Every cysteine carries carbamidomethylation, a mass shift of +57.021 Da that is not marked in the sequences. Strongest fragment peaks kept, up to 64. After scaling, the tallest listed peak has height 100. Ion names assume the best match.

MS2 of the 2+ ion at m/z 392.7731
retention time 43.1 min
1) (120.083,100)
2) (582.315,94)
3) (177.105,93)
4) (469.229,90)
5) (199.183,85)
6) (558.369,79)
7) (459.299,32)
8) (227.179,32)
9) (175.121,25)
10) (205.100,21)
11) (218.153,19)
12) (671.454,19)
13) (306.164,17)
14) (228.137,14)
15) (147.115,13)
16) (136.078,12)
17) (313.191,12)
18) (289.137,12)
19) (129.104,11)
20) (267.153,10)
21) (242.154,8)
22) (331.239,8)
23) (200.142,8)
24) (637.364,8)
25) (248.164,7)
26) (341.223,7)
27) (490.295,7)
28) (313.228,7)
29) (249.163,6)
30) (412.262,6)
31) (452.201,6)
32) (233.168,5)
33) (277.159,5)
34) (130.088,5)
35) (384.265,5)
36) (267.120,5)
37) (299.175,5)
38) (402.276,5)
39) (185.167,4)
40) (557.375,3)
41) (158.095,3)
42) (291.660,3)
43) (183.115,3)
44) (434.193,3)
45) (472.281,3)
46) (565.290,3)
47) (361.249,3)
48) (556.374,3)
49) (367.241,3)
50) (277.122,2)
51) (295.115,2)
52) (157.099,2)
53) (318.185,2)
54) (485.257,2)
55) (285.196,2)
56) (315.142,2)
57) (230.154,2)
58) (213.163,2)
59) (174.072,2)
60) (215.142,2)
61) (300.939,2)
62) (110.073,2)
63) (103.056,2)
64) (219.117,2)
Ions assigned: 129.104 y1-H2O; 130.088 y1-NH3; 147.115 y1; 199.183 a2; 200.142 y2-H2O; 218.153 y2; 227.179 b2; 228.137 internal VGA; 230.154 y5++; 242.154 internal GAL; 313.191 internal GALA; 313.228 y3-H2O; 331.239 y3; 341.223 internal LVGA; 384.265 y4-H2O; 402.276 y4; 459.299 y5; 558.369 y6; 671.454 y7
Candidate peptides:
#1 LLVGALAK, 0.99
Modifications: none; Elemental formula: C37H69N9O9; Theoretical neutral mass: 783.5218 Da; Intensity explained: 38%; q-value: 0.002; Residues whose order the peaks leave open: none

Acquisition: The sample was digested using trypsin. Spectra from Q Exactive HF-X, fragmentation method HCD.